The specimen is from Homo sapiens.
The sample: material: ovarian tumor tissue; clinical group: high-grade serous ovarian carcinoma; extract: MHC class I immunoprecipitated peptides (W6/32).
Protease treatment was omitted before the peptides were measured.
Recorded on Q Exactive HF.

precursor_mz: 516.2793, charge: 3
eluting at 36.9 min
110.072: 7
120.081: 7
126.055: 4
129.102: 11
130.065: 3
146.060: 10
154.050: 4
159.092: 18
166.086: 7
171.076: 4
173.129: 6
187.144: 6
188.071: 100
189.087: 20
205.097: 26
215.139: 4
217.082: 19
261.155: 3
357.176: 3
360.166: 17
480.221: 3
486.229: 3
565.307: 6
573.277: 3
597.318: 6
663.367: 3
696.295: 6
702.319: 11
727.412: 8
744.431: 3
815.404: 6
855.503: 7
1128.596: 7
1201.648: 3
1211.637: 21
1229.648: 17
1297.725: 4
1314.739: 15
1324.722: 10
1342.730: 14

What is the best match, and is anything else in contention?
EEARLKKSADTLW - 0.99

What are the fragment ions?
205.097 is y1+ +W | 486.229 is b4+ | 727.412 is b6+ +LK | 855.503 is b7+ +K | 1128.596 is b10+ +SAD | 1229.648 is b11+ +T | 1342.730 is b12+ +L | 1211.637 is b11-H2O+ | 1324.722 is b12-H2O+ | 1201.648 is a11+ | 1314.739 is a12+ | 159.092 is imm W
Likely interfering peptide: SEIENVHGF, charge 2, m/z 516.24; its peaks: 166.086 is y1+ | 217.082 is b2+ | 360.166 is y3+ | 573.277 is y5+ | 702.319 is y6+ | 815.404 is y7+